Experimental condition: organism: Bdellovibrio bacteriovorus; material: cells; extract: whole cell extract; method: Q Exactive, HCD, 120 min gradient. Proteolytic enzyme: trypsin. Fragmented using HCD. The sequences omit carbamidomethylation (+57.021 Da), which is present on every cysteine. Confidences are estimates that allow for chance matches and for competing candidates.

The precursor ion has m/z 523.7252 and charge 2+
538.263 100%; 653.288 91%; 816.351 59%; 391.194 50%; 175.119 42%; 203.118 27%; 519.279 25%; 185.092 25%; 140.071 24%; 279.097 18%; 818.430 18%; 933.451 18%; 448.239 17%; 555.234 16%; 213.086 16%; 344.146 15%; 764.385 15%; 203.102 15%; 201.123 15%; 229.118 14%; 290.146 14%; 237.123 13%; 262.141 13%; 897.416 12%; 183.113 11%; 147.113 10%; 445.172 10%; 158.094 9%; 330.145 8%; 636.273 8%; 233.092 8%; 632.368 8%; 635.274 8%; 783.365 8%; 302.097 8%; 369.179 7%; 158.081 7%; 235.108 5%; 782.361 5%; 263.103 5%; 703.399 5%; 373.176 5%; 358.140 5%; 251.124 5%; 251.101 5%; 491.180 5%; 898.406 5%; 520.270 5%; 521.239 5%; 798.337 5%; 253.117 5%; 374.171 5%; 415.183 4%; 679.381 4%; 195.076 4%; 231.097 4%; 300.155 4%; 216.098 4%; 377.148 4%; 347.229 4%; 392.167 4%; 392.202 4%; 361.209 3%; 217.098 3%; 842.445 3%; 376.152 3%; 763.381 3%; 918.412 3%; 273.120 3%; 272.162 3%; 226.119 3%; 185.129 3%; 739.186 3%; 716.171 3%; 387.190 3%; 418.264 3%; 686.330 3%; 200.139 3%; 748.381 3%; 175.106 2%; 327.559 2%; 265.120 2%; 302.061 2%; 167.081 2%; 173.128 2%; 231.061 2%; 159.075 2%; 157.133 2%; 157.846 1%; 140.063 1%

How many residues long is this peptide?
Length: 8 residues.

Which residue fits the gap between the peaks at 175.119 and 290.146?
They sit 115.027 apart, and that matches aspartate (D) (residue mass 115.027).

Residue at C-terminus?
Arginine (R).

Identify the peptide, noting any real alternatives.
ETYDFTDR [0.99]

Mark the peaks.
y4 (538.263) | y5 (653.288) | y6 (816.351) | y3 (391.194) | y1 (175.119) | YD internal (279.097) | b2-H2O (213.086) | a2 (203.102) | y2 (290.146) | TY-CO internal (237.123) | y1-NH3 (158.094) | y5-H2O (635.274) | DF-CO internal (235.108) | DF internal (263.103) | YD-CO internal (251.101) | b4-H2O (491.180) | y4-NH3 (521.239) | y6-H2O (798.337) | y3-NH3 (374.171) | b2 (231.097) | b3-H2O (376.152) | y2-NH3 (273.120) | TY internal (265.120)

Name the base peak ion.
Ion y4 is the peak at m/z 538.263: the last 4 residues (FTDR), charge 1+.

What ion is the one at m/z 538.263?
m/z 538.263 is labelled y4, which refers to the last 4 residues (FTDR), charge 1+.

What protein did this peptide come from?
Histidine--tRNA ligase (hisS, P60913, Bdellovibrio bacteriovorus), residues 66 to 73.

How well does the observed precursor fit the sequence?
The m/z should be 523.7249 in theory, so the error is +0.6 ppm.